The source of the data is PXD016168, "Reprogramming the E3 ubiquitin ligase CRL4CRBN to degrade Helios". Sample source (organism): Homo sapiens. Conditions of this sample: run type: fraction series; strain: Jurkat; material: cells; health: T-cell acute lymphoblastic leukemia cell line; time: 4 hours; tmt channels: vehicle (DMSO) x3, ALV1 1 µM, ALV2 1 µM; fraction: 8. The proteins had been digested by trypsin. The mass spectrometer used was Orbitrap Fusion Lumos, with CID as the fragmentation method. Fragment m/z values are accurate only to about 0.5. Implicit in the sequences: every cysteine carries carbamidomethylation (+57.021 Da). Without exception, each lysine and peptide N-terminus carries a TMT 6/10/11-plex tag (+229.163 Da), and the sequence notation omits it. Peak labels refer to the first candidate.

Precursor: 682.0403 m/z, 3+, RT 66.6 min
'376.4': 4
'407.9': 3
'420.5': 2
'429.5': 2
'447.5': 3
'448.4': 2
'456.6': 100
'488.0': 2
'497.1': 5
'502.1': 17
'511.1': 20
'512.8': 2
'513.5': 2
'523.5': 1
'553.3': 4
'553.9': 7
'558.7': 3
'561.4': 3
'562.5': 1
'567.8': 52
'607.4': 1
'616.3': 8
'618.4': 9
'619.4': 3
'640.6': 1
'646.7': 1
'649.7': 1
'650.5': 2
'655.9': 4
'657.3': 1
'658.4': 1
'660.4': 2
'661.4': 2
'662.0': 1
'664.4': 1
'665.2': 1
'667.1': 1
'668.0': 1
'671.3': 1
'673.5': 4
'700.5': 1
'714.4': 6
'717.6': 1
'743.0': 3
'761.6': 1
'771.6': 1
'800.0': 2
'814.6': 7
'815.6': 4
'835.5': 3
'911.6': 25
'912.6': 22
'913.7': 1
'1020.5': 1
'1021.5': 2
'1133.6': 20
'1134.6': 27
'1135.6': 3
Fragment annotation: 456.6 [y_7(2+)], 567.8 [b_8(2+)], 911.6 [y_7], 511.1 [b_7(2+)], 1133.6 [b_8], 502.1 [b_7-18(2+)], 618.4 [y_4], 814.6 [y_6], 815.6 [y_6 M+1], 376.4 [y_1], 619.4 [y_4 M+1], 561.4 [y_3], 407.9 [y_6(2+)], 1020.5 [b_7], 562.5 [y_3 M+1]
Putative peptide: VGHSCSYLPPVGNAK 99%
Elemental formula: C85[13C]8H148N22[15N]2O25S
Monoisotopic mass: 2043.0977 Da
Precursor error: +0.7 ppm
Backbone bonds with an ion: 6 of 14
Protein: Rab9 effector protein with kelch motifs (RABEPK, Q7Z6M1)
Protein positions: 32-46
Species: Homo sapiens
Precursor neutral mass: 2043.099 Da